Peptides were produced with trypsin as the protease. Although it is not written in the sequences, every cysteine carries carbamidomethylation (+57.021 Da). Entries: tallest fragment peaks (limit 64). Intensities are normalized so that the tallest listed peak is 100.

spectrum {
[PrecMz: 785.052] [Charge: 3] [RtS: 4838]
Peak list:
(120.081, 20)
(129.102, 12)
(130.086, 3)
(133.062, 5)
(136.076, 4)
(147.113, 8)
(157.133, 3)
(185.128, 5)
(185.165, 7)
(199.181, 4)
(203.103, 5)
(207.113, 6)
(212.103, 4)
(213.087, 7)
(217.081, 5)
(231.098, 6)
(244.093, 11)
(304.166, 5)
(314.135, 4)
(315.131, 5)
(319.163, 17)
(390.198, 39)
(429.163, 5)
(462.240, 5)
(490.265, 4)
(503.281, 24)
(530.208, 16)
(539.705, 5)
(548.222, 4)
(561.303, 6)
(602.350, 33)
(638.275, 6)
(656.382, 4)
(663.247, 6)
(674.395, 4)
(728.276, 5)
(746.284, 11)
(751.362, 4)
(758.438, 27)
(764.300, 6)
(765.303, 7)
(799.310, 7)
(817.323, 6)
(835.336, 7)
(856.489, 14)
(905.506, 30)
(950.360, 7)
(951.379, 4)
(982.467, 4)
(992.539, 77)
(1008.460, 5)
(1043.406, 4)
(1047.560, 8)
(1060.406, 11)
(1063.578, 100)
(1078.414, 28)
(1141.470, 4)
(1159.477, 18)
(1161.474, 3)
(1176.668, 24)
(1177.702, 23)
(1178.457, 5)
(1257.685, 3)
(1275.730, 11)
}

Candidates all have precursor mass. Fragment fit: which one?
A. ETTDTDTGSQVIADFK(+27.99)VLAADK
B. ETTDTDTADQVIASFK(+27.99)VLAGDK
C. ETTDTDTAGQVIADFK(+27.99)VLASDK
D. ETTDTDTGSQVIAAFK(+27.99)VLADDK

Choice B (ETTDTDTADQVIASFK(+27.99)VLAGDK). Matched fragment ions of the b and y series: 5 for A, 19 for B, 7 for C and 5 for D.

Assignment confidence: highly likely
Peaks accounted for:
- 120.081: imm(F)
- 129.102: y1-H2O
- 130.086: y1-NH3
- 147.113: y1
- 157.133: int(IA-CO)
- 185.128: int(IA)
- 203.103: a2
- 213.087: b2-H2O
- 217.081: int(TD)
- 231.098: b2
- 244.093: int(DQ)
- 304.166: int(FK(+27.99))
- 314.135: b3-H2O
- 315.131: int(ADQ)
- 319.163: y3
- 390.198: y4
- 429.163: b4-H2O
- 490.265: int(SFK(+27.99)V)
- 503.281: y5
- 530.208: b5-H2O
- 548.222: b5
- 602.350: y6
- 663.247: b6
- 746.284: b7-H2O
- 758.438: y7
- 764.300: b7
- 817.323: b8-H2O
- 835.336: b8
- 905.506: y8
- 950.360: b9
- 982.467: b18++
- 992.539: y9
- 1060.406: b10-H2O
- 1063.578: y10
- 1078.414: b10
- 1159.477: b11-H2O
- 1176.668: y11
- 1275.730: y12